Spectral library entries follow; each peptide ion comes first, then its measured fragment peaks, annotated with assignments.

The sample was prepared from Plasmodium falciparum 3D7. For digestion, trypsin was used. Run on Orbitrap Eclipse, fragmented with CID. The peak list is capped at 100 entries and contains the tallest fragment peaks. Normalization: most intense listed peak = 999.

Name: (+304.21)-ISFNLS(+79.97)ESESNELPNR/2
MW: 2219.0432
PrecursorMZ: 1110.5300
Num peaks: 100
369.188 82 y3-NH3
386.215 331 y3
390.304 157 a1
418.300 541 b1
451.321 134
499.299 408 y4
505.332 173 b2
610.331 57 y5-H2O
624.405 50 a3
628.343 63 y5
634.390 76 b3-H2O
652.400 165 b3
742.385 89 y6
766.444 388 b4
812.397 116 y7-NH3
829.417 568 y7
851.533 64 a5
879.527 393 b5
940.453 59 y8-H2O
948.549 316 b6-H3PO4
958.460 101 y8
1003.566 52
1004.052 67
1012.565 325
1027.480 100 y9-H2O
1038.031 67
1043.532 157
1044.026 505
1045.182 77
1045.493 533 y9
1046.510 188
1047.040 90
1066.431 58
1067.844 57
1070.546 305
1071.839 74
1072.175 180
1072.515 120
1077.592 249 b7-H3PO4
1077.851 574
1078.184 651
1078.513 194
1082.456 50
1086.021 60
1086.263 65
1086.488 73
1087.643 54
1089.178 113
1089.508 157
1091.504 193
1093.011 110
1094.117 56
1094.756 50
1108.867 52
1146.615 56
1156.524 57 y10-H2O
1164.618 75 b8-H3PO4
1174.536 293 y10
1177.532 59
1225.540 61
1243.555 441 y11-H3PO4
1244.036 51
1276.631 53
1293.665 284 b9-H3PO4
1339.604 52
1341.534 143 y11
1356.639 350 y12-H3PO4
1373.632 57 b9-H2O
1380.700 59 b10-H3PO4
1391.646 89 b9
1437.629 52
1453.661 107
1454.630 86 y12
1470.682 360 y13-H3PO4
1494.735 80 b11-H3PO4
1568.662 53 y13
1569.666 67 y13 13C
1605.776 73
1617.751 206 y14-H3PO4
1623.783 384 b12-H3PO4
1686.775 145
1687.763 243
1704.783 999 y15-H3PO4
1715.733 53 y14
1718.856 83
1719.848 127
1721.760 140 b12
1736.865 428 b13-H3PO4
1802.758 217 y15
1817.855 97
1834.841 263 b13
1892.907 109
1942.924 52
1943.916 98
1947.938 130
1959.937 109
1960.936 388
1961.938 517
1964.948 245
1965.953 439
Confidence: 99%

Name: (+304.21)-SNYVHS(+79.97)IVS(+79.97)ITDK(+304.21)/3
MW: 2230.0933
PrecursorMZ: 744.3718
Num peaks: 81
392.247 17 b1
451.321 181 y1
453.244 69 b5 2+
487.755 109 b6-H3PO4 2+
530.300 17
536.744 27 b6 2+
544.297 282 b7-H3PO4 2+
552.368 25
564.404 11
565.842 14
566.347 137 y2
579.288 15
593.285 10 b7 2+
593.832 48 b8-H3PO4 2+
628.341 25
628.824 59
634.372 29
642.820 352 b8 2+
646.393 27
649.384 15 y3-H2O
667.395 271 y3
669.354 25 b3
670.879 21
673.051 141
677.331 208 b9-H3PO4 2+
678.721 18
679.054 999
683.359 42 y9-H3PO4 2+
684.884 35
685.058 32
685.388 49
687.827 59
690.471 38
690.672 71
690.872 44
691.058 11
695.284 30
695.537 23
695.810 12
699.704 12
715.791 24
719.783 33
719.875 14
720.040 25
720.817 19
721.126 15
721.332 11
724.286 11
724.871 10
725.068 20
725.309 19
726.407 16
728.006 20
728.174 21
728.435 22
728.913 12
733.873 53 b10-H3PO4 2+
768.422 108 b4
775.391 50
780.480 58 y4
792.922 17
824.380 85 b11-H2O 2+
831.490 16
833.401 13
833.888 13
841.909 53 b12-H3PO4 2+
849.501 146 y5-H3PO4
890.898 45 b12 2+
905.481 40 b5
937.510 10
938.013 21
941.020 16
947.478 81 y5
948.570 99 y6-H3PO4
986.501 11
987.001 17
990.008 17
1046.547 30 y6
1061.651 17 y7-H3PO4
1130.677 19
1228.654 17 y8-H3PO4
Confidence: 99%

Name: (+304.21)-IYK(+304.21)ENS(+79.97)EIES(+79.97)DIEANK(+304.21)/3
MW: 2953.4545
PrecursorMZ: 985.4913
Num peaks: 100
418.299 42 b1
451.320 107 y1
565.364 66 y2
571.860 28 b4 2+
581.363 21 b2
628.375 21
628.880 40 b5 2+
636.401 105 y3
663.390 67 b6-H3PO4 2+
709.034 18
713.917 19
727.912 67 b7-H3PO4 2+
736.916 19
747.428 22 y4-H2O
748.425 24
755.865 27
765.443 104 y4
771.463 19
784.454 42 b8-H3PO4 2+
819.442 26
821.968 18
833.441 70 b8 2+
848.972 26 b9-H3PO4 2+
878.530 82 y5
897.962 95 b9 2+
908.835 25
914.171 154
914.504 288
919.854 27
920.175 999
920.617 27
926.178 77
929.702 41
931.906 24
932.168 77
932.471 49 b10-H3PO4 2+
934.204 48
936.423 61
936.666 41
937.022 22
940.998 71
941.147 37
958.842 26
958.953 22
959.189 24
959.326 25
960.722 44
960.972 128
961.175 104
961.454 65
962.351 22
962.766 24
962.974 19
965.951 22
966.180 26
966.359 70
966.833 22
968.929 19
969.360 20
970.590 22
972.205 19
983.597 20
989.988 48 b11-H3PO4 2+
1014.045 26
1038.975 37 b11 2+
1046.531 60 b12-H3PO4 2+
1052.507 18
1062.059 52
1062.565 82
1063.048 27
1072.689 21
1076.759 20
1095.512 35 b12 2+
1108.575 24
1111.048 90 b13-H3PO4 2+
1126.437 19
1137.028 25
1138.562 22 y14-H3PO4 2+
1146.572 47 b14-H3PO4 2+
1160.039 44 b13 2+
1165.606 18
1169.535 21
1171.108 35
1191.619 53 y8-H3PO4
1203.593 36 b15-H3PO4 2+
1220.097 32 y15-H3PO4 2+
1243.760 22
1253.093 21
1265.677 22
1271.586 27 y8-H2O
1299.197 62
1302.700 73
1306.073 21
1313.686 20
1340.178 20
1348.180 29
1351.195 22
1351.684 55
1402.665 21
1901.070 32
Confidence: 99%

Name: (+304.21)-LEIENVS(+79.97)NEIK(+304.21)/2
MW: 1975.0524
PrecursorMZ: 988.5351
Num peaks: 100
305.214 69 intact tag
388.288 60
390.303 90 a1
418.298 339 b1
451.320 999 y1
519.345 49 a2
547.341 703 b2
564.404 520 y2
632.431 65 a3
660.426 479 b3
675.434 85 y3-H2O
693.449 138 y3
761.480 52
762.414 52
787.443 79
789.468 806 b4
806.497 68
807.490 427 y4
824.963 66
832.301 49
859.486 59
862.840 47
875.500 267
876.511 483 y5-H3PO4
885.730 58
886.065 55
903.511 466 b5
915.190 77
915.440 69
917.035 103
922.029 185
923.139 67
925.483 52
930.541 285
948.552 312
950.147 68
955.159 78
955.809 137
956.091 170
956.145 109
956.404 67
959.420 52
959.661 164
959.911 296
961.785 64
962.197 46
963.925 189
964.171 333
964.421 350
965.368 47
965.792 76
969.037 80
969.152 61
969.345 46
972.255 75
972.661 49
974.487 140 y5
974.584 50 a6
975.582 343 y6-H3PO4
1002.580 432 b6
1056.667 60
1071.601 381 b7-H3PO4
1078.516 48
1089.622 562 y7-H3PO4
1090.891 47
1091.228 46
1096.042 81
1185.644 160 b8-H3PO4
1187.604 147 y7
1200.656 161
1218.666 495 y8-H3PO4
1242.063 68
1298.637 97 y8-H2O
1314.690 417 b9-H3PO4
1316.625 50
1331.751 361 y9-H3PO4
1410.749 83
1412.668 188 b9
1427.771 729 b10-H3PO4
1429.733 76 y9
1442.782 96
1445.780 69
1460.790 349 y10-H3PO4
1525.747 339 b10
1540.757 62 y10-H2O
1573.878 64
1645.920 48
1648.920 152
1699.932 91
1700.928 131
1702.938 84
1705.937 106
1715.949 71
1716.951 403
1717.951 637
1722.963 364
1723.964 629
1746.912 56
1815.922 66
1821.945 51
Confidence: 99%